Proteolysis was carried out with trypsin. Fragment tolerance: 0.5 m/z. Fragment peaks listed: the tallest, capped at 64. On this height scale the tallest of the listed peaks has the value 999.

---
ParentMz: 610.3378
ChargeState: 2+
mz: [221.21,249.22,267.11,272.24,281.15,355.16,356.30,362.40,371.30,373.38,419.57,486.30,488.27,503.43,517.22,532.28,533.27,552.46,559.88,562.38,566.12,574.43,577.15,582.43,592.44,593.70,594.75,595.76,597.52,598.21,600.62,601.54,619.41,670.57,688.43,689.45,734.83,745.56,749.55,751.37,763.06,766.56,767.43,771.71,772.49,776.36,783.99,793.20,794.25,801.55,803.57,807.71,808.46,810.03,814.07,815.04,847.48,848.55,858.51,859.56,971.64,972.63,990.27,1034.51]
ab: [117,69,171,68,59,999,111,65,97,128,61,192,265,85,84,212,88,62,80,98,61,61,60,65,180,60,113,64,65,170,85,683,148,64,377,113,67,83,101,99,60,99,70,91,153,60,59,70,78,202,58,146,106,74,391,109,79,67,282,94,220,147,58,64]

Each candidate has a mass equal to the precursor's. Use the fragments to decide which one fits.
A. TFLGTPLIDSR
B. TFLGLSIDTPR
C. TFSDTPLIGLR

Select B (TFLGLSIDTPR). b and y ions matched in the spectrum: 8 for A, 16 for B and 5 for C.

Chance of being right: 0.99
Ion assignments: 221.21 a2, 249.22 b2, 272.24 y2, 362.40 b3, 373.38 y3, 486.30 y9(2+), 488.27 y4, 532.28 b5, 533.27 b5 13C, 559.88 y10(2+), 619.41 b6, 688.43 y6, 689.45 y6 13C, 801.55 y7, 847.48 b8, 858.51 y8, 859.56 y8 13C, 971.64 y9, 972.63 y9 13C